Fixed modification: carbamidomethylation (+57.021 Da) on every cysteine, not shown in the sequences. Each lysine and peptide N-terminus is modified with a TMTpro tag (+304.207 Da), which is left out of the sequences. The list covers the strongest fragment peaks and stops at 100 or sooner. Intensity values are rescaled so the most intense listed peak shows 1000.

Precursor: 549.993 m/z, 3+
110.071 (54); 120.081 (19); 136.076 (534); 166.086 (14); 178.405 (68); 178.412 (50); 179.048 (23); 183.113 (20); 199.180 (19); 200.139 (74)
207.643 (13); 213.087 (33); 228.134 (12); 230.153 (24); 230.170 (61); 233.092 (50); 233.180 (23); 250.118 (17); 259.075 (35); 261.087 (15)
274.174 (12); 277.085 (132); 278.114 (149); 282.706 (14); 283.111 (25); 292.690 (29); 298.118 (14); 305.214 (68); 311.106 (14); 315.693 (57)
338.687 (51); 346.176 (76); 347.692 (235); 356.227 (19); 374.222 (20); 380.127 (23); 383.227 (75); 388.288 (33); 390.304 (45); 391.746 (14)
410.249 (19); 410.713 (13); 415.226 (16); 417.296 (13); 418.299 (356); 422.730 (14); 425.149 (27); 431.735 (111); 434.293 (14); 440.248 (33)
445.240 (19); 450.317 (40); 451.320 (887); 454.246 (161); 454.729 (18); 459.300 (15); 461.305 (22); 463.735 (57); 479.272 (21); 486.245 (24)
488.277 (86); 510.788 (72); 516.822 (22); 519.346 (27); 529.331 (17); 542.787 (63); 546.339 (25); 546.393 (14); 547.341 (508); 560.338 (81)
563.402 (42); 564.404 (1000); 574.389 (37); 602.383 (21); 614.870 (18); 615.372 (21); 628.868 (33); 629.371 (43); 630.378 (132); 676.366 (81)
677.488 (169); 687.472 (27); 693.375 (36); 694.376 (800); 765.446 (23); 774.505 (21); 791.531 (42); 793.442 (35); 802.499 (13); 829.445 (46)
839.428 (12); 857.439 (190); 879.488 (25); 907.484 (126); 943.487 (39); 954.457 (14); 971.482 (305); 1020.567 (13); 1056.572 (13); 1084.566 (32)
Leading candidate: LEM(+15.99)YNILK (99%)
Modifications: oxidation on M3 | Monoisotopic mass: 1646.9563 Da | Cleavages seen: 7 of 7 | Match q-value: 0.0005 | Protein: Threonine--tRNA ligase 1, cytoplasmic (TARS1, P26639) | Taxon: Homo sapiens
Fragment annotation: 451.320 y1, 564.404 y2, 282.706 y2(2+), 677.488 y3, 791.531 y4, 418.299 b1, 547.341 b2, 694.376 b3, 857.439 b4, 971.482 b5, 1084.566 b6, 434.293 y1-NH3, 546.393 y2-H2O, 774.505 y4-NH3, 529.331 b2-H2O, 630.378 b3-CH4SO, 676.366 b3-H2O, 793.442 b4-CH4SO, 839.428 b4-H2O, 907.484 b5-CH4SO, 954.457 b5-NH3, 1020.567 b6-CH4SO, 390.304 a1, 519.346 a2, 829.445 a4, 943.487 a5, 1056.572 a6, 200.139 int(NI-CO), 228.134 int(NI), 250.118 int(YN-CO), 259.075 int(EM(+15.99)-H2O), 277.085 int(EM(+15.99)), 278.114 int(YN), 283.111 int(M(+15.99)Y-CO), 311.106 int(M(+15.99)Y), 425.149 int(M(+15.99)YN), 136.076 Imm-Y, 305.214 intact tag

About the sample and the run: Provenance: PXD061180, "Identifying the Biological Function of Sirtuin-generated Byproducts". The sample under study is from Homo sapiens. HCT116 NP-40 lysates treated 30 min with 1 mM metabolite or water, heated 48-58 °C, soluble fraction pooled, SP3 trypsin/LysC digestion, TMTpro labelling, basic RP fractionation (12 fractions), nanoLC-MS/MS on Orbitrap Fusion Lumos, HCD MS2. The sample: strain: HCT116; material: cell lysate; extract: soluble fraction after 48-58 °C heat gradient; multiplexed treatments: water control, O-acetyl-ADP-ribose, ADP-ribose, nicotinamide, NAD, AMP (1 mM each). Digest: trypsin. Instrument used: Orbitrap Fusion Lumos. Fragmentation used: HCD.